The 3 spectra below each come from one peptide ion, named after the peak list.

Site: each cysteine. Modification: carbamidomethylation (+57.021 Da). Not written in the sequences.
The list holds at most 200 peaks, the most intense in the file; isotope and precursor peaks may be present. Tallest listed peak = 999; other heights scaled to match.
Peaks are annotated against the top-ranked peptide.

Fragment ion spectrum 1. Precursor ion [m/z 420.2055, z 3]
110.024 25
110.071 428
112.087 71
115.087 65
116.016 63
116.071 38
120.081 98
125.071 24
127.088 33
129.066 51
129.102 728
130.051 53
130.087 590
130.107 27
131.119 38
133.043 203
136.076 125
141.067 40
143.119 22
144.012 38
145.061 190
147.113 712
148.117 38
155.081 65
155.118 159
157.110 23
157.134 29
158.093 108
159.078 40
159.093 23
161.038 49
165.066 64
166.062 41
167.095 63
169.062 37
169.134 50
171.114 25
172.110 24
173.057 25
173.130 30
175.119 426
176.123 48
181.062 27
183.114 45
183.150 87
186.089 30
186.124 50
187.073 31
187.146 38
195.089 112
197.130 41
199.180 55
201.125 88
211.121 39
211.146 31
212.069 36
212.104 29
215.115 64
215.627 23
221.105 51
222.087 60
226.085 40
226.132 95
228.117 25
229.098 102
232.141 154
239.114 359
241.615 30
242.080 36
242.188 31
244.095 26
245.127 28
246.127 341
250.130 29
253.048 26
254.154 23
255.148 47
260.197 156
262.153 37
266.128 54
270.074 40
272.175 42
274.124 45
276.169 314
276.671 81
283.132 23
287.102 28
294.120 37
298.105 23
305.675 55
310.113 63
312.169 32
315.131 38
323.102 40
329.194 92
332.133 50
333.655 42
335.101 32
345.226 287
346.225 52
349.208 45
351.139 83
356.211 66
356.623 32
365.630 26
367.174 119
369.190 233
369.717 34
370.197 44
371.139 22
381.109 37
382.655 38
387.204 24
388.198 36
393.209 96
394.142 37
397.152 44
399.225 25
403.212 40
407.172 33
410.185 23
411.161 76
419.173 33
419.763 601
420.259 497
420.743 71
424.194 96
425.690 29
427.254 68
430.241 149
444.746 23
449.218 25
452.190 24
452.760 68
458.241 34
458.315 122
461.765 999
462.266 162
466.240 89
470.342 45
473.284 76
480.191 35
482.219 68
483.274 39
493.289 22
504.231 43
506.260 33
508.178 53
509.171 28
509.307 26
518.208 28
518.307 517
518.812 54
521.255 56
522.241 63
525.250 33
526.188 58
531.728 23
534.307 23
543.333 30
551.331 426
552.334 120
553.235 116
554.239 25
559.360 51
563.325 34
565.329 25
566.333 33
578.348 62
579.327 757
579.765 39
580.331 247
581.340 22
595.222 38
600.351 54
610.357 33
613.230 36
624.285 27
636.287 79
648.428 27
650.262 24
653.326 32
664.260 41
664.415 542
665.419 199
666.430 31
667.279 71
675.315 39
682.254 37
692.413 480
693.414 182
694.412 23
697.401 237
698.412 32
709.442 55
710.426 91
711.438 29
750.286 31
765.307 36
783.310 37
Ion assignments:
y1 +R: 175.119
y2 +G: 232.141
y3 +I: 345.226
y4 +L: 458.315
y5 +T: 559.360
b2 +DG: 173.057
b3 +H: 310.113
b4 +S: 397.152
b5 +E: 526.188
b6 +S: 613.230
y1-H2O: 157.110
y1-NH3: 158.093
y2-NH3: 215.115
y9-H2O++: 466.240
b5-H2O: 508.178
b6-H2O: 595.222
b6-H2O++: 298.105
b7-H2O: 682.254
a2: 145.061
imm H: 110.071
imm R-NH3: 112.087
y1 isotope: 176.123
Proposed sequence: DGHSESSTLIGR (fairly high)

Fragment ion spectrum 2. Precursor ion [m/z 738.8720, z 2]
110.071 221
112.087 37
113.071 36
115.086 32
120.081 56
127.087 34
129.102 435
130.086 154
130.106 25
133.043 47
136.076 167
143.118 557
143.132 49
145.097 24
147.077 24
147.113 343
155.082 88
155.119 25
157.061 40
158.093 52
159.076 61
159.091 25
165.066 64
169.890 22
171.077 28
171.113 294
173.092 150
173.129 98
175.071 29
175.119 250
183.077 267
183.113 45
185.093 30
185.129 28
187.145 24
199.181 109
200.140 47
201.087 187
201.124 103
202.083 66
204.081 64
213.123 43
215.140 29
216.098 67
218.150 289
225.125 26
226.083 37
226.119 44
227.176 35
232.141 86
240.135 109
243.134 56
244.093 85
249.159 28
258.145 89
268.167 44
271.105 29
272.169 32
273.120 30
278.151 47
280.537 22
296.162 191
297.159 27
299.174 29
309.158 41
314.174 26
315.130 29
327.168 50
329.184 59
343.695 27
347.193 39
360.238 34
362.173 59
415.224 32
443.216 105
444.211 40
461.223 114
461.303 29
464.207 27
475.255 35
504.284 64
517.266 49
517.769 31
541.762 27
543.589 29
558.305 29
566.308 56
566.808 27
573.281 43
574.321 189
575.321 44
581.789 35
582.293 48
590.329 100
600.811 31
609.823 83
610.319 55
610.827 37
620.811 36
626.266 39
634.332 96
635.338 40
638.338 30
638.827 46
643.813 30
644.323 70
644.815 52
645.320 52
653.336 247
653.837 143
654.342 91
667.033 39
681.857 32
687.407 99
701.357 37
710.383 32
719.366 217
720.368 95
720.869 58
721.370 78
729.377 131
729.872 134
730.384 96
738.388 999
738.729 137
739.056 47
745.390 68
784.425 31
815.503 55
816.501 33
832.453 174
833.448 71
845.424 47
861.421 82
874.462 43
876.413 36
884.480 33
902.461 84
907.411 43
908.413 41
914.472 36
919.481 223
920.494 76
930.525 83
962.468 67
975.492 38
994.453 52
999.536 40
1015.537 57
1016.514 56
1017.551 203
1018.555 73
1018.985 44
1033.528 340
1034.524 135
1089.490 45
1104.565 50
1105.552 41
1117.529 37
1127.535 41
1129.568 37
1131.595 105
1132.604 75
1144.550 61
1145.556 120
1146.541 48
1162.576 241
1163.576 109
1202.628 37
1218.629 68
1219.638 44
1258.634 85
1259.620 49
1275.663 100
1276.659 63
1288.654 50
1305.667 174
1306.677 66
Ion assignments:
y1 +R: 175.119
y2 +G: 232.141
y10: 1033.528
y10++: 517.266
y11 +E: 1162.576
y11++: 581.789
b2 +GL: 171.113
b3 +S: 258.145
b5 +GE: 444.211
b11: 1015.537
b12 +E: 1144.550
y1-NH3: 158.093
y8-H2O: 845.424
y9-H2O: 902.461
y10-NH3: 1016.514
y11-NH3: 1145.556
y11-NH3++: 573.281
y13-H2O++: 644.815
y14-H2O++: 701.357
b3-H2O: 240.135
b4-H2O: 297.159
b12-NH3: 1127.535
a2: 143.118
precursor-H2O++: 729.872
imm R-NH3: 112.087
y10++ isotope: 517.769
y11++ isotope: 582.293
y13-H2O++ isotope: 645.320
y10 isotope: 1034.524
y11 isotope: 1163.576
Proposed sequence: GLSGELGTRSGETGR (high)

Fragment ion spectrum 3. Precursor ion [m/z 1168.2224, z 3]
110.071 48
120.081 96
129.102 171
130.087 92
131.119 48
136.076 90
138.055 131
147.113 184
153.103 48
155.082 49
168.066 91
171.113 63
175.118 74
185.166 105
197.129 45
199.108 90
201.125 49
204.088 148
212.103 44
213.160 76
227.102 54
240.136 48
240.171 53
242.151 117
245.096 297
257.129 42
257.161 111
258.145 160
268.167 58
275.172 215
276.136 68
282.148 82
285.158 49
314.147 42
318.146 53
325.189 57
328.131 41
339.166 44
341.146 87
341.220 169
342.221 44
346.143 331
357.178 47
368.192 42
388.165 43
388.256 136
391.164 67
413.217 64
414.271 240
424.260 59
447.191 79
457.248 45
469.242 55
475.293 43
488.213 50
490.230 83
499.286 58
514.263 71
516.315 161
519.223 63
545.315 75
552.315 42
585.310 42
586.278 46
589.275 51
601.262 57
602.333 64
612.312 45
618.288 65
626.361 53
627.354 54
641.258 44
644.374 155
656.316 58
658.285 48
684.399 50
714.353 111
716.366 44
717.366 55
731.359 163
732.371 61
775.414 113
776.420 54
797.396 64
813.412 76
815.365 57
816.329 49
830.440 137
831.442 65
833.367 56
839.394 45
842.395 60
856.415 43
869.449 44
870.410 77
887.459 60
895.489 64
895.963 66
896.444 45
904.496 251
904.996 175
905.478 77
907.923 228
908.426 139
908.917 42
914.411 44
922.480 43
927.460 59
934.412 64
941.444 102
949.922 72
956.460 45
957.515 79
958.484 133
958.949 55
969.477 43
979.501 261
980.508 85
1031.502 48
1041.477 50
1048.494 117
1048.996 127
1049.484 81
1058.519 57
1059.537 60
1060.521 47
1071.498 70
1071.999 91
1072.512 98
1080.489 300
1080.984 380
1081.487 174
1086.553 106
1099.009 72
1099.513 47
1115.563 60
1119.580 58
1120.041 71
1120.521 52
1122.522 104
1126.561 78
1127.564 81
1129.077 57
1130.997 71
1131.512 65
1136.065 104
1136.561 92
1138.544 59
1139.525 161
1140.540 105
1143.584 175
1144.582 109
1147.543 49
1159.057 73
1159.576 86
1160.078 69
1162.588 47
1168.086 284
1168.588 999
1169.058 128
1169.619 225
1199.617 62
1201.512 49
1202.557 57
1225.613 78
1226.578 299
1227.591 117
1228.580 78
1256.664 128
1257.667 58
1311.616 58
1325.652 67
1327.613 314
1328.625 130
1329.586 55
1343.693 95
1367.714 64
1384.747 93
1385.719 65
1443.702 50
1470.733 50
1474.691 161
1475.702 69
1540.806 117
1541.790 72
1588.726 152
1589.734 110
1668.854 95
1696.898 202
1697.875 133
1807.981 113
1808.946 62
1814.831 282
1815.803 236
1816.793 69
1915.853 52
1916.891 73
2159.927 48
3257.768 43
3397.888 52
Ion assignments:
y1 +K: 147.113
y2 +Q: 275.172
y3 +I: 388.256
y4 +Q: 516.315
y5 +Q: 644.374
y6 +M: 775.414
y7 +F: 922.480
y8 +G: 979.501
y9 +C: 1139.525
y10 +S: 1226.578
y11 +T: 1327.613
y12 +F: 1474.691
y13 +N: 1588.726
y15 +PE: 1814.831
y15++: 907.923
y16 +T: 1915.853
y18 +PM(ox): 2159.927
y18++: 1080.489
y19++ +T: 1130.997
b2 +VL: 213.160
b3 +Q: 341.220
b5 +FN: 602.333
b6 +E: 731.359
b7 +V: 830.440
b8 +G: 887.459
b9 +A: 958.484
b11 +NA: 1143.584
b13 +VT: 1343.693
y1-H2O: 129.102
y1-NH3: 130.087
y2-H2O: 257.161
y2-NH3: 258.145
y4-NH3: 499.286
y5-NH3: 627.354
y9-NH3: 1122.522
y16-NH3++: 949.922
y18-H2O++: 1071.498
y19-CH4SO++: 1099.009
b5-NH3: 585.310
b6-NH3: 714.353
b7-NH3: 813.412
b8-H2O: 869.449
b11-NH3: 1126.561
b12-NH3: 1225.613
a2: 185.166
internal AV: 171.113
internal TP: 199.108
internal VT: 201.125
internal PE: 227.102
internal LQ: 242.151
internal PM(ox): 245.096
internal QF: 276.136
internal NAV: 285.158
internal GANA: 314.147
internal TPM(ox)-H2O: 328.131
internal PEN: 341.146
internal TPM(ox): 346.143
internal EVGA: 357.178
internal MQQ: 388.165
internal FNE: 391.164
internal TPM(ox)T: 447.191
internal PENF: 488.213
internal FNEV: 490.230
internal QFNE: 519.223
imm F: 120.081
b3 isotope: 342.221
y6 isotope: 776.420
b7 isotope: 831.442
y15++ isotope: 908.426
y8 isotope: 980.508
y18-H2O++ isotope: 1071.999
y18++ isotope: 1080.984
y18++ 2nd isotope: 1081.487
y19-CH4SO++ isotope: 1099.513
b11-NH3 isotope: 1127.564
b11 isotope: 1144.582
y10 isotope: 1227.591
y11 isotope: 1328.625
y12 isotope: 1475.702
y13 isotope: 1589.734
Proposed sequence: VLQFNEVGANAVTPM(ox)TPENFTSCGFMQQIQK (high)

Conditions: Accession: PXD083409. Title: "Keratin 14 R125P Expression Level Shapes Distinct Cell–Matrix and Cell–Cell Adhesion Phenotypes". Organism(s): Homo sapiens. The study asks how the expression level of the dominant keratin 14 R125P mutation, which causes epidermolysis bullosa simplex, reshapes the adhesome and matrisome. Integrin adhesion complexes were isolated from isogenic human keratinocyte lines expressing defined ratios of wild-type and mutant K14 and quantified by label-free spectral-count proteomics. Proteolytic enzyme: trypsin. The peptides were measured on Q Exactive HF.